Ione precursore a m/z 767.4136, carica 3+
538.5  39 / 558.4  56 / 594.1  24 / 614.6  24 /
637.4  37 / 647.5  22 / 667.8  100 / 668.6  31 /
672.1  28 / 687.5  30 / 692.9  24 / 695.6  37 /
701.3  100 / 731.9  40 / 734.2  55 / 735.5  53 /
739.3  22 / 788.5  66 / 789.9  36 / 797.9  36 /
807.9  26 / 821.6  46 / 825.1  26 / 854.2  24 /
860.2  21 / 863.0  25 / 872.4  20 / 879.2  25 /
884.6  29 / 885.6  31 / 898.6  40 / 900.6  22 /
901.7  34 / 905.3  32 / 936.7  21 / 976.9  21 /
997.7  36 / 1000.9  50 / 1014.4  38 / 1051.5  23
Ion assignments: 687.5 -> y6, 788.5 -> y7 +T, 901.7 -> y8 +L, 594.1 -> y11(2+) +LDG, 898.6 -> b8, 614.6 -> b11(2+) +TDL, 672.1 -> b12(2+) +D, 872.4 -> b16(2+), 900.6 -> b17(2+) +G, 1014.4 -> b19(2+) +NL, 863.0 -> b16-18(2+)
Match: LLRDLGETTDLDGLTEGNLVR
Reliability: probable
Mods: none; Elemental formula: C97H166N28O36; Calculated monoisotopic mass: 2299.2020 Da; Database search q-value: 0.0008; Observed mass: 2299.219 Da; Order not fixed by the main ion series: L1-T8, T9-D10, N18-L19, V20-R21

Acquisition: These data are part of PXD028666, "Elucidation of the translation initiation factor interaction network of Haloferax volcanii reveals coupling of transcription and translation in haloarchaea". Sample organism: Haloferax volcanii. Experimental condition: material: cytoplasmic extract, nickel affinity eluate; extract: His6-tag co-affinity isolation, tryptic digest. The protease used was trypsin. Setup: LTQ Orbitrap Velos, CID. Fragment masses are of low resolution, good to about 0.5 m/z.